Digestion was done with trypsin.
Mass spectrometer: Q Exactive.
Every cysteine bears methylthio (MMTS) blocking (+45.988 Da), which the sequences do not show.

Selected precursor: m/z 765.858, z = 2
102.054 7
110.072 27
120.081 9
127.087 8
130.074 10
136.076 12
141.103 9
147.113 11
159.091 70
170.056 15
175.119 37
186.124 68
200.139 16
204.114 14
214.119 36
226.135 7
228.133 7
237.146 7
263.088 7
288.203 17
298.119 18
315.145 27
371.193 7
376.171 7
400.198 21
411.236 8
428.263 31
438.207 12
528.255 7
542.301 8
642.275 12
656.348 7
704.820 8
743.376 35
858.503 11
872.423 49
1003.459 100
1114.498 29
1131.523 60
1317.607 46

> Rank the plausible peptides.
NVWQMESNNPGVR
Certainty: 99%

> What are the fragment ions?
102.054: immonium E, 159.091: immonium W, 175.119: y1, 186.124: a2, 214.119: b2, 315.145: internal-WQ, 400.198: b3, 411.236: y4-NH3, 428.263: y4, 528.255: b4, 542.301: y5, 642.275: b5-NH3, 656.348: y6, 743.376: y7, 872.423: y8, 1003.459: y9, 1114.498: y10-NH3, 1131.523: y10, 1317.607: y11

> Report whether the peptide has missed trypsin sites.
No site was missed.

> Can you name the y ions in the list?
y1, y4, y5, y6, y7, y8, y9, y10 and y11.

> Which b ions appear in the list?
b2, b3 and b4.

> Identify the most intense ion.
m/z 1003.459 is identified as y9, representing the last 9 residues (MESNNPGVR), charge 1+.